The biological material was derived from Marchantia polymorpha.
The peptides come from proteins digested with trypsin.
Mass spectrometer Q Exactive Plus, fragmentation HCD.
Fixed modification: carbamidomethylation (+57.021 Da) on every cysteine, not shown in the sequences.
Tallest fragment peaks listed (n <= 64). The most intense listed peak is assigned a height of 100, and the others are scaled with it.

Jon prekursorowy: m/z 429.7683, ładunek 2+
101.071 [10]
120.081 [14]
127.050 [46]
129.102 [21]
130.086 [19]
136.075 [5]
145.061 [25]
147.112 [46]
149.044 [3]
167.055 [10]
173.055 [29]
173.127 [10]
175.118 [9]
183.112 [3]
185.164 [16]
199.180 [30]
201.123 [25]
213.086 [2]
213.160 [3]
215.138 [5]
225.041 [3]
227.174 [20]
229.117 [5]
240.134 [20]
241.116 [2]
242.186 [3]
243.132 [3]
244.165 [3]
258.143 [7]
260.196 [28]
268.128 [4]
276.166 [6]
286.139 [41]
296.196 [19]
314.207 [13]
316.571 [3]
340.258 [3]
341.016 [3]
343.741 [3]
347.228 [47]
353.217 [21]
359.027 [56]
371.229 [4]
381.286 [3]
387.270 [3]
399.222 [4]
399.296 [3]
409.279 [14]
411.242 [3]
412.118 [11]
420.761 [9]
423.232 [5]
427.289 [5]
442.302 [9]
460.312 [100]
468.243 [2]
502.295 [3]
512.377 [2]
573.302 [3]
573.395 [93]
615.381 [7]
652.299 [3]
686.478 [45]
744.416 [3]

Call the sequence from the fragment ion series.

Precursor m/z 429.7683 at 2+ works out to 857.522 Da neutral mass.

y ions, from the C-terminus, starting at water plus a proton (19.018):
y1 147.112: +128.094 = K
y2 260.196: +113.084 = L/I
y3 347.228: +87.032 = S
y4 460.312: +113.084 = L/I
y5 573.395: +113.083 = L/I
y6 686.478: +113.083 = L/I
MH+ - last y ion: 172.05 = a gap that may be D + G (this step gives no order)

The b ions, taken from the N-terminus, build up from a proton (1.007):
b2 173.055: +172.048 = a gap that may be D + G (this step gives no order)
b3 286.139: +113.084 = L/I
b4 399.222: +113.083 = L/I

From these steps alone: [gap 172.048]LLLSLK. L stands for leucine or isoleucine, which have the same mass.

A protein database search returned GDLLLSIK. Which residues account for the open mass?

172.048: GD, 172.048 by calculation
Whole peptide: calculated 857.522 Da, measured 857.522.

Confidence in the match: 0.99
Assignments: y4+ = 460.312, y5+ = 573.395, y3+ = 347.228, y1+ = 147.112, y6+ = 686.478, b3+ = 286.139, LL-CO internal = 199.180, b2+ = 173.055, y2+ = 260.196, LS internal = 201.123, a2+ = 145.061, y1-H2O+ = 129.102, LL internal = 227.174, LLS-H2O internal = 296.196, y1-NH3+ = 130.086, LLS internal = 314.207, LS-CO internal = 173.127, y4-H2O+ = 442.302, p-H2O++ = 420.761, a3+ = 258.143, LLLS internal = 427.289, DL internal = 229.117, a4+ = 371.229, b3-H2O+ = 268.128, b4+ = 399.222, y6++ = 343.741, LLL internal = 340.258, y2-H2O+ = 242.186, LS-H2O internal = 183.112